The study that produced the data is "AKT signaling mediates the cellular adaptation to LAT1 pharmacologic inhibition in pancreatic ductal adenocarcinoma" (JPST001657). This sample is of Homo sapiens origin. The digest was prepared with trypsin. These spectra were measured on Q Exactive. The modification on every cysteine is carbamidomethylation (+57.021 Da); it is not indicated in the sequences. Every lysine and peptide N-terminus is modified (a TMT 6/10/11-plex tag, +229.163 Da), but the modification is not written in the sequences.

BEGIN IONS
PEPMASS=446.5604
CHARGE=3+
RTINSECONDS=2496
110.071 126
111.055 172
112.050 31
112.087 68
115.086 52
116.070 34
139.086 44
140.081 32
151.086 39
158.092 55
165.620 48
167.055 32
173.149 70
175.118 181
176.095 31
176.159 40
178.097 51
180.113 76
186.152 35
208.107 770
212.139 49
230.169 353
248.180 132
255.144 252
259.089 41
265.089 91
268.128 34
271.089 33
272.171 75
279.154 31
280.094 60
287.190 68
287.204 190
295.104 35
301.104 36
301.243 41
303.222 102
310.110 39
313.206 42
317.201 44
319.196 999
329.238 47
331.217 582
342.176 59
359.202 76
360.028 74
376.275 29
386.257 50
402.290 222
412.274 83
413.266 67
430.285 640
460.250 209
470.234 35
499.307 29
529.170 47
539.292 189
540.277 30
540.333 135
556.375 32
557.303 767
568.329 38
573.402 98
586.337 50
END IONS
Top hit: TVSS(+79.97)PPTSPR
Confidence in the match: strong
Also possible: TVS(+79.97)SPPTSPR [very weak]
Modifications: phosphorylation on S4
Chemical formula: C51[13C]4H94N14[15N]O21P
Calculated mass: 1336.6591 Da
Mass error: +0.2 ppm
Matched intensity: 49%
Cleavages seen: 7 of 9
Protein match: Signal recognition particle subunit SRP72 (SRP72, O76094)
Position in protein: 618-627
Observed mass: 1336.659 Da
Order taken from the database: S3-P5
Identified fragments (first sequence): R-NH3 immonium at 112.09, y1-NH3 at 158.09, y1 at 175.12, whole tag at 230.17, y2-NH3 at 255.14, y2 at 272.17, y5(2+) at 279.15, a1 at 303.22, b1 at 331.22, y3-NH3 at 342.18, y3 at 359.20, a2 at 402.29, b2-H2O at 412.27, b2 at 430.29, y4 at 460.25, b3-H2O at 499.31, y5-H2O at 539.29, y5-NH3 at 540.28, y5 at 557.30, b4-H3PO4 at 586.34